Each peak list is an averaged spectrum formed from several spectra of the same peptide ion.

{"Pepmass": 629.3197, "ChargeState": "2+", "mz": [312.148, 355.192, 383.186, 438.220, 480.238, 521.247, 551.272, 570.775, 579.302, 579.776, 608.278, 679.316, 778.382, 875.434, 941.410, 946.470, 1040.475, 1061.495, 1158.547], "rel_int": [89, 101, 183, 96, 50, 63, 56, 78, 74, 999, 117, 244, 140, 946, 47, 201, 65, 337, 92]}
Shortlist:
  VPDAPVASTSDAK	secure
Calculated mass: 1256.6248 Da
Intensity explained: 99%
Residues the ladder does not order: T9-D11, A12-K13
Fragment matches:
312.15: b3+
355.19: a4+
383.19: b4+
438.22: y9++
480.24: b5+
521.25: y5+
551.27: internal PDAPVA
570.78: y12-H2O++
579.30: b6+
579.78: y12++
608.28: y6+
679.32: y7+
778.38: y8+
875.43: y9+
946.47: y10+
1040.48: b11+
1061.50: y11+
1158.55: y12+

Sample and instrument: Taxonomy: Zea mays. The peptide ions were fragmented by CID.